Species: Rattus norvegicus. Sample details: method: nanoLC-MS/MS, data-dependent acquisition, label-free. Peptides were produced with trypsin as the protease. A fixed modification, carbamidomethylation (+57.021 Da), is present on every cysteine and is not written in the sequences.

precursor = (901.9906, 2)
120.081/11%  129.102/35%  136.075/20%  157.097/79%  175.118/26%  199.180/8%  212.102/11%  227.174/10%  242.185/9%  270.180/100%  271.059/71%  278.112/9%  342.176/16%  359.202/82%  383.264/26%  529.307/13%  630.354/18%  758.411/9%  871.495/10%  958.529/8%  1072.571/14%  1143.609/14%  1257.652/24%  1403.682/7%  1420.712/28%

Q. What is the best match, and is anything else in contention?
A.
  [+43.0058]-LLIYNANSLQTGIPSR	0.90

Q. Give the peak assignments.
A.
270.180 → b2
359.202 → y3
157.097 → b1
129.102 → a1
1420.712 → y13
383.264 → b3
175.118 → y1
1257.652 → y12
136.075 → immonium Y
630.354 → y6
342.176 → y3-NH3
1072.571 → y10
1143.609 → y11
529.307 → y5
871.495 → y8
227.174 → internal-LI
278.112 → internal-YN
242.185 → a2
758.411 → y7
958.529 → y9
199.180 → internal-LI-CO
1403.682 → y13-NH3

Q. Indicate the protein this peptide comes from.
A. Ig-like domain-containing protein (A0ABK0L6E8), residues 49 to 64; it is shared, with other genes numbering 3.

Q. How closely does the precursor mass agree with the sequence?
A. The m/z calculates to 901.9916, so the error is -1.1 ppm.

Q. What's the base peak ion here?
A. Peak m/z 270.180 -> b2: the first 2 residues (LL), charge 1+.